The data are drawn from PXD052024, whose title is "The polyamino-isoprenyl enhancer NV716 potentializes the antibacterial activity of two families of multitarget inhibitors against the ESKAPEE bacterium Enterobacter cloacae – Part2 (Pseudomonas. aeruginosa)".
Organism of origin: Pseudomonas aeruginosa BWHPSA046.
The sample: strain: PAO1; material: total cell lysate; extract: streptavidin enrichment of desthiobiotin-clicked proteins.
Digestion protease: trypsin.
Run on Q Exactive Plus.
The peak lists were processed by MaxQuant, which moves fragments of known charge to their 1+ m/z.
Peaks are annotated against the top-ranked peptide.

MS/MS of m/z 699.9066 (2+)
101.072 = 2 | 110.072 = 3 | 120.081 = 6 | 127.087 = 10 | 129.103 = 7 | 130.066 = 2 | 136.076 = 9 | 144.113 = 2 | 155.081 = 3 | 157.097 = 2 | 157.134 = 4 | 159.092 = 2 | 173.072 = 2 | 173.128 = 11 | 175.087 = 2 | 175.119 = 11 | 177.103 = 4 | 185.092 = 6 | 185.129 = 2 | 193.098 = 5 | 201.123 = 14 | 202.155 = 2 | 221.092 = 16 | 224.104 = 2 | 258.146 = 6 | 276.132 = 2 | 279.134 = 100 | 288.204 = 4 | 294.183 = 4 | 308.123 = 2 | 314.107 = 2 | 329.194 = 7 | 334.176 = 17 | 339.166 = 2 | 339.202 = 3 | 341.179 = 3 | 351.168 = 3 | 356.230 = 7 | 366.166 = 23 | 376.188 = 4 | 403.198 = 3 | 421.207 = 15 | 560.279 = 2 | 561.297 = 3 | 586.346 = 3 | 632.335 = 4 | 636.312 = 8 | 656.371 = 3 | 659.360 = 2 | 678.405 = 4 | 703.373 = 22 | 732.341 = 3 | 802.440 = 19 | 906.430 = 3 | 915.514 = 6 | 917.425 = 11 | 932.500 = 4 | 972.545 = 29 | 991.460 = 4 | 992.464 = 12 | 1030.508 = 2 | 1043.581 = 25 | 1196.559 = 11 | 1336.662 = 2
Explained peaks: {"157.134": "a(2)+", "175.119": "y(1)+", "185.129": "b(2)+", "339.202": "b(3)-NH3+", "356.230": "b(3)+", "561.297": "y(5)+", "632.335": "y(6)+", "703.373": "y(7)+", "802.440": "y(8)+", "972.545": "y(10)+", "1043.581": "y(11)+"}
ID: LAK(+43.01)AGLVAATEGVR - 75%; alternatively (+43.01)-LAKAGLVAATEGVR - 10%
Measured neutral mass: 1397.799 Da